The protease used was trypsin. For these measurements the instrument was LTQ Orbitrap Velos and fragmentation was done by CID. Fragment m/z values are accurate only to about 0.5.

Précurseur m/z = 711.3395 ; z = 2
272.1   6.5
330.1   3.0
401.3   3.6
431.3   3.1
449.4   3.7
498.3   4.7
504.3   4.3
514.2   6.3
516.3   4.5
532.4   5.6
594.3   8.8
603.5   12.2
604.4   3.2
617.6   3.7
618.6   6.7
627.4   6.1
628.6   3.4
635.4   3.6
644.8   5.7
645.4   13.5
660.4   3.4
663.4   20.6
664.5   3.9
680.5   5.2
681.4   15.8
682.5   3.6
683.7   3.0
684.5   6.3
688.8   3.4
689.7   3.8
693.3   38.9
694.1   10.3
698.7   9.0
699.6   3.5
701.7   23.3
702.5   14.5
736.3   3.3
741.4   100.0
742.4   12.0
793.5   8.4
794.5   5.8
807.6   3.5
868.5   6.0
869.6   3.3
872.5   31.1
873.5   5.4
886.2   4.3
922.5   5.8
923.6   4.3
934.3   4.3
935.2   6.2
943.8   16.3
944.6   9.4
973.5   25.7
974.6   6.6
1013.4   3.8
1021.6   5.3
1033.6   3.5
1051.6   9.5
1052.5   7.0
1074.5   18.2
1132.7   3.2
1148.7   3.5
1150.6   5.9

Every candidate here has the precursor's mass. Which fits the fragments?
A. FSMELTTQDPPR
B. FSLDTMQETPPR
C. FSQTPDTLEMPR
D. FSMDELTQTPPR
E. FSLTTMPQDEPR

E fits best.

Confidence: 0.99
Annotation:
272.1 y2
401.3 y3
431.3 b4-H2O
449.4 b4
498.3 y4-H2O
516.3 y4
532.4 b5-H2O
594.3 y10^2
627.4 y5-NH3
663.4 b6-H2O
664.5 b6-H2O M+1
681.4 b6
682.5 b6 M+1
741.4 y6
742.4 y6 M+1
872.5 y7
873.5 y7 M+1
973.5 y8
974.6 y8 M+1
1021.6 b9
1074.5 y9
1150.6 b10